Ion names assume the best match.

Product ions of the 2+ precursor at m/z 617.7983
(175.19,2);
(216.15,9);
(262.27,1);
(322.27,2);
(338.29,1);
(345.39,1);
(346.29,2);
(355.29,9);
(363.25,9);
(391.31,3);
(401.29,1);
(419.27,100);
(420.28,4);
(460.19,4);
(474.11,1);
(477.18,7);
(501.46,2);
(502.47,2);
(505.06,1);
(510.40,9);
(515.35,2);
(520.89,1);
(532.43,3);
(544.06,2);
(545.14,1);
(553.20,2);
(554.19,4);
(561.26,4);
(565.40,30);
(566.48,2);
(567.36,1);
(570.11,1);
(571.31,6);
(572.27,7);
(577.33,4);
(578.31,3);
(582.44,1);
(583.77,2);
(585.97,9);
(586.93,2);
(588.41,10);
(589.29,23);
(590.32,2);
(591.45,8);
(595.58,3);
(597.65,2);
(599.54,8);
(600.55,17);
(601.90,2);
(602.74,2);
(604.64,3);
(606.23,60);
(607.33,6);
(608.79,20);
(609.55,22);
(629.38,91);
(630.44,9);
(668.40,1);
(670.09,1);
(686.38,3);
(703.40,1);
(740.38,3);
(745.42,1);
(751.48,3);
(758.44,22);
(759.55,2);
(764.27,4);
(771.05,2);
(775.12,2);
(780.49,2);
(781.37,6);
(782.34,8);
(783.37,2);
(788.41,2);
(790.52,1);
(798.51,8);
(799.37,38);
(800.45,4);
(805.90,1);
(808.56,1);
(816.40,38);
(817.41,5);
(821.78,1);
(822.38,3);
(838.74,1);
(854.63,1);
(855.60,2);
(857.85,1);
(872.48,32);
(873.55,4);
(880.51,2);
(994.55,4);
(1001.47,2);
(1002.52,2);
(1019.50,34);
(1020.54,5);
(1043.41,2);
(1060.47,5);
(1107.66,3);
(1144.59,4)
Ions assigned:
y3: 419.27
y4: 532.43
y5: 629.38
y6: 758.44
y7: 872.48
y8: 1019.50
y8++: 510.40
b2: 216.15
b3: 363.25
b4: 477.18
b5: 606.23
b7: 816.40
b9: 1060.47
y4-NH3: 515.35
y6-H2O: 740.38
b4-NH3: 460.19
b5-H2O: 588.41
b5-NH3: 589.29
b6-NH3: 686.38
b7-H2O: 798.51
b7-NH3: 799.37
precursor-H2O++: 608.79
y3 13C: 420.28
b5-NH3 13C: 590.32
b5 13C: 607.33
y5 13C: 630.44
y6 13C: 759.55
b7-NH3 13C: 800.45
b7 13C: 817.41
y7 13C: 873.55
y8 13C: 1020.54
First choice: TNFNEPLPM[+15.9949]R 0.99
Modified residues: oxidation on M9
Mass error: +0.7 ppm
Bond coverage: 7 of 9
Measured neutral mass: 1233.582 Da

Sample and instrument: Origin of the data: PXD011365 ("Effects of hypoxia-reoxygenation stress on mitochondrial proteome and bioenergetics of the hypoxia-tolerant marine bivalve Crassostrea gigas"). Source organism: Magallana gigas. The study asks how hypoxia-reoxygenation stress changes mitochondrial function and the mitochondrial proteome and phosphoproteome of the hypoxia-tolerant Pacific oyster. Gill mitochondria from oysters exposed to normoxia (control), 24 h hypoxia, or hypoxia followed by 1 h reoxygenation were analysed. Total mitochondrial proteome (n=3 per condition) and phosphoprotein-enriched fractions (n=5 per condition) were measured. Conditions of this sample: material: gill mitochondria. Proteolysis: trypsin. MS/MS fragmentation: CID. Expect fragment mass errors of up to 0.5 m/z.